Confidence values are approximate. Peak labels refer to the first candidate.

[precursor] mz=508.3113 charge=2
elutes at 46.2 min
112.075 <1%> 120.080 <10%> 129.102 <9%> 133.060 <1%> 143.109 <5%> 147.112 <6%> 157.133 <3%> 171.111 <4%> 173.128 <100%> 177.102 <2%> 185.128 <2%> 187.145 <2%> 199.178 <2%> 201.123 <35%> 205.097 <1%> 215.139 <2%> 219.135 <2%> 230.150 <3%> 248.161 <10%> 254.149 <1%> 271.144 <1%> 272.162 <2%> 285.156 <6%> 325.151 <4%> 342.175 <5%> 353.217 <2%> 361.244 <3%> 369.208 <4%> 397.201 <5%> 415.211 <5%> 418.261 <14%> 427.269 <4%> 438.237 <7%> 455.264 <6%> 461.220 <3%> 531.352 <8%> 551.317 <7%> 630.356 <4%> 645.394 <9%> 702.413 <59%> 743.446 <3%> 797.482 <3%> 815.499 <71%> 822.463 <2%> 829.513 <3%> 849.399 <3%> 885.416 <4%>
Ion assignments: 147.112 -> y1, 248.161 -> y2, 361.244 -> y3, 418.261 -> y4, 531.352 -> y5, 645.394 -> y6, 702.413 -> y7, 815.499 -> y8, 201.123 -> b2, 129.102 -> y1-H2O, 230.150 -> y2-H2O, 797.482 -> y8-H2O, 353.217 -> b4-H2O, 173.128 -> a2, 171.111 -> LG internal, 187.145 -> IT-CO internal, 215.139 -> IT internal, 254.149 -> GIT-H2O internal, 272.162 -> GIT internal, 285.156 -> LGN internal, 342.175 -> GNLG internal
Candidates, best first:
1. SLLGNLGITK, 99%
Elemental formula: C45H82N12O14; Monoisotopic mass: 1014.6073 Da; Error: +0.7 ppm; Explained intensity: 79%; Bond coverage: 8 of 9; Residues the ladder does not order: S1-L2

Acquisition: The enzyme used for digestion was trypsin.